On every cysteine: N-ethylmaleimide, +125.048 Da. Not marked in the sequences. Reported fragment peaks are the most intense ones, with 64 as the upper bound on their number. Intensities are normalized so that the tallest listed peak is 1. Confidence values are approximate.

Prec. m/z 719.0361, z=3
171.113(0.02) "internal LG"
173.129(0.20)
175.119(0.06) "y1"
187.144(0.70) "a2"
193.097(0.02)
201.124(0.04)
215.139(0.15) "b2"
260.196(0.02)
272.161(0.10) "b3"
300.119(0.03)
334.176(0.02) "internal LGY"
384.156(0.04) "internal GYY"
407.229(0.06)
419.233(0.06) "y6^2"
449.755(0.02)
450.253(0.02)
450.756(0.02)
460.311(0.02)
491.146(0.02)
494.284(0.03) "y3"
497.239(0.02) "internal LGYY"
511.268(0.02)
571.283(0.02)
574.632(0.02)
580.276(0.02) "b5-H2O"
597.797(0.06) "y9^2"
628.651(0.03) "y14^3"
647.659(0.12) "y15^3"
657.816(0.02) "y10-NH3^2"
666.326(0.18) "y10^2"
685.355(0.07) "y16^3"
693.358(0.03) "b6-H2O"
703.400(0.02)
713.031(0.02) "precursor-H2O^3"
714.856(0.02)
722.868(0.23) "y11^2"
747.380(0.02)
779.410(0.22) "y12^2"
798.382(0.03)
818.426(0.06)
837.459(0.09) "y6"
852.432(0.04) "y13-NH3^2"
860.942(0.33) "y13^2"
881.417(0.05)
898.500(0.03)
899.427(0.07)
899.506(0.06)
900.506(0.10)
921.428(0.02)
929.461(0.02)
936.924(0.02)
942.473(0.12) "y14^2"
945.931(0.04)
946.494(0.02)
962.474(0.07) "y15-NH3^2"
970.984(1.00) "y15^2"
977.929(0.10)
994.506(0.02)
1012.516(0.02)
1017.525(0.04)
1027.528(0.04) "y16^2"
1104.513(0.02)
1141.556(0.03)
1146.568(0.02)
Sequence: TLGYYILHNQDTLEYRR, 99%
Calculated mass: 2154.0858 Da
Mass error: +0.3 ppm
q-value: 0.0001
Protein's organism: Drosophila melanogaster
Stretches of unproven order: N9-D11, T12-E14, Y15-R16
Probably mixed in: M[Oxidation]IHITGETIEAQDDQSLLK (3+), giving 260.20 [y2], 460.31 [y4], 511.27 [b4], 703.40 [y6], 798.38 [b7], 818.43 [y7], 899.43 [b8], 1012.52 [b9], 1017.53 [y9], 1141.56 [b10], 1146.57 [y10]

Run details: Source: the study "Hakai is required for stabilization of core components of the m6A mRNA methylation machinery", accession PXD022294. Source organism: Drosophila melanogaster. Sample conditions: strain: S2R+; material: cells; genotype: control knockdown (lacZ dsRNA). Protease used: trypsin. Fragmentation was carried out by HCD, with Q Exactive Plus as the instrument.